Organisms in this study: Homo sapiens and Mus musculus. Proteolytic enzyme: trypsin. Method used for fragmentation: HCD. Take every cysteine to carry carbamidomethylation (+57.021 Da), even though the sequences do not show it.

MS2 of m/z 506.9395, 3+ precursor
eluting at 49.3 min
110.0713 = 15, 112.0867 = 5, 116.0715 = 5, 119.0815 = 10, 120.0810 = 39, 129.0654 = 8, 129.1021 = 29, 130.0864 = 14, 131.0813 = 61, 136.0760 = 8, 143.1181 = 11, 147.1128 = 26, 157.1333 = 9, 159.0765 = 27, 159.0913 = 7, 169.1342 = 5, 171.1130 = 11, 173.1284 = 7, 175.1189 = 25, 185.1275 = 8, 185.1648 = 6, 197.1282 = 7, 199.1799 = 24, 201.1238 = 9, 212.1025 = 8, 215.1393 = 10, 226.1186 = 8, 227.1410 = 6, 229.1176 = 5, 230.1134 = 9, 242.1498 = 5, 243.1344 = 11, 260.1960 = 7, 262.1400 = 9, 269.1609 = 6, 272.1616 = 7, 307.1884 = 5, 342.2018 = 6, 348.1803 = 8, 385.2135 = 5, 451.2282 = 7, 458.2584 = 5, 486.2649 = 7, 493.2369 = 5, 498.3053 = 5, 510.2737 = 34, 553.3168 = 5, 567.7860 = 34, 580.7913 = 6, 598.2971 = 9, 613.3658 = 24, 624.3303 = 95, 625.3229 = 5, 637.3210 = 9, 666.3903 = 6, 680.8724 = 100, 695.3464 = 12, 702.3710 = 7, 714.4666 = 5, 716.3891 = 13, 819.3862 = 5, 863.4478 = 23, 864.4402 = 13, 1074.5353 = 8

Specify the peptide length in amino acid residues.
13 residues.

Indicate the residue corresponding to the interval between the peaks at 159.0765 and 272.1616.
A gap of 113.0851 fits leucine or isoleucine (L/I), residue mass 113.0841.

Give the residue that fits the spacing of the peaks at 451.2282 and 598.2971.
For a gap of 147.0689, the match is phenylalanine (F), with residue mass 147.0684.

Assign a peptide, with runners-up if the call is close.
  SALIDRPAPFFER: confident

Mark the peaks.
680.87: y11++
624.33: y10++
131.08: a2
120.08: imm F
510.27: y8++
567.79: y9++
159.08: b2
175.12: y1
863.45: y7
716.39: y12++
695.35: y5
201.12: internal-ID-CO
157.13: internal-AL-CO
598.30: y4
226.12: y3++
185.13: internal-AL
348.18: y5++
451.23: y3
272.16: b3
342.20: internal-LID
229.12: internal-ID
112.09: imm R-NH3
498.31: internal-LIDR

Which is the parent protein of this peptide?
Band 4.1-like protein 1 (EPB41L1, Q9H4G0, Homo sapiens), residues 407 to 419; number of other genes with the same peptide: 1.